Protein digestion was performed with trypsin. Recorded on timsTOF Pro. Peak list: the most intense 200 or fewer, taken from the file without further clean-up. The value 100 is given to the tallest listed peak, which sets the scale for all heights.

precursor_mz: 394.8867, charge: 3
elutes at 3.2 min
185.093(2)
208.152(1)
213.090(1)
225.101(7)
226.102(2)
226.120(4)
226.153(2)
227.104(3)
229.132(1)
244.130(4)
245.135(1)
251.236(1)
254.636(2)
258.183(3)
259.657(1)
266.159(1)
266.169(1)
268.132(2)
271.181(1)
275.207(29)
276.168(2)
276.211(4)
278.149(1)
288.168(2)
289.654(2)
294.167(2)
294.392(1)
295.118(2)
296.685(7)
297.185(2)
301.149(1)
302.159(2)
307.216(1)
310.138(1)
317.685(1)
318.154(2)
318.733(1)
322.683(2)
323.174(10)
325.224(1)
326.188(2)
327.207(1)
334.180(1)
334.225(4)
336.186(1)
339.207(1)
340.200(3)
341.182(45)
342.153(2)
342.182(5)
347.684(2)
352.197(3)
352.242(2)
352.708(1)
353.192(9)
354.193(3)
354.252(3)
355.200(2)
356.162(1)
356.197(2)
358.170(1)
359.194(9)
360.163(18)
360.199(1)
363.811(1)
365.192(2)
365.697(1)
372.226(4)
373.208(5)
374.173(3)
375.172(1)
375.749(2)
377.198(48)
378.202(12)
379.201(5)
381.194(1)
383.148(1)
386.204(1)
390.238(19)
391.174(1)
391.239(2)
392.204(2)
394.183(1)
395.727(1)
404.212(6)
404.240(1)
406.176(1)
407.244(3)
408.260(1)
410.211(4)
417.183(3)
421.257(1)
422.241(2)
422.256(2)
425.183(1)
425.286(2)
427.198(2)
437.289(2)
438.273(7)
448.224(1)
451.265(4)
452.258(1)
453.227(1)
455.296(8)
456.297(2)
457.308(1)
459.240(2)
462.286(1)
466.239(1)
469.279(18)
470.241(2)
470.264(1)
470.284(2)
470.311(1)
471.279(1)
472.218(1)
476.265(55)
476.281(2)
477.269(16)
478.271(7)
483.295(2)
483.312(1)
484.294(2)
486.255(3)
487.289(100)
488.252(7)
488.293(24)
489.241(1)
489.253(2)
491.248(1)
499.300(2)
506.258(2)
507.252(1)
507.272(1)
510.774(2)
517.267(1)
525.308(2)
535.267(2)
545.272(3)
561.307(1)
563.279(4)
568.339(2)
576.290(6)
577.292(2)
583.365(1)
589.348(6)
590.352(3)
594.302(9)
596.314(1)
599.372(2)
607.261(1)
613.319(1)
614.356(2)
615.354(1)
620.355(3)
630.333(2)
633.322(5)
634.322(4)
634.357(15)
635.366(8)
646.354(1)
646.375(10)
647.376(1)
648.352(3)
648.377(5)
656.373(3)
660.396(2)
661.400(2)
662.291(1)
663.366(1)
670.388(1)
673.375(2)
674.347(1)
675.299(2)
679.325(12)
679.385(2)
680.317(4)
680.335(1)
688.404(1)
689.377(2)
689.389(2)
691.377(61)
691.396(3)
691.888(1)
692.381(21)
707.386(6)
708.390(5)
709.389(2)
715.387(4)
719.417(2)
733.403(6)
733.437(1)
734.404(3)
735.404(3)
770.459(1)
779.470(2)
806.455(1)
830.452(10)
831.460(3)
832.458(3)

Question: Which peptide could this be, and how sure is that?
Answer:
1. SHKPSGLVMAR, 99%

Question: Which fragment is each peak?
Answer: 377.198 is y3 | 476.265 is y4 | 589.348 is y5 | 646.375 is y6 | 733.403 is y7 | 830.452 is y8 | 225.101 is b2 | 353.192 is b3 | 594.302 is b6 | 707.386 is b7 | 806.455 is b8 | 229.132 is y2-17 | 360.163 is y3-17 | 459.240 is y4-17 | 715.387 is y7-18 | 576.290 is b6-18 | 689.377 is b7-18 | 355.200 is int. PSGL | 226.102 is b2+i | 354.193 is b3+i | 378.202 is y3+i | 477.269 is y4+i | 478.271 is y4+2i | 577.292 is b6-18+i | 590.352 is y5+i | 647.376 is y6+i | 708.390 is b7+i | 709.389 is b7+2i | 734.404 is y7+i | 831.460 is y8+i | 832.458 is y8+2i

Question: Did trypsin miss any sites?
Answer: It has none.

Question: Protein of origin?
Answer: Dual specificity mitogen-activated protein kinase kinase 1 (MAP2K1, Q02750), residues 86 to 96.

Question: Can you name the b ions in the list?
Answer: b2, b3, b6, b7 and b8.

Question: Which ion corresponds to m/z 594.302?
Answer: The peak at m/z 594.302 is assigned to b6, which represents the first 6 residues (SHKPSG), charge 1+.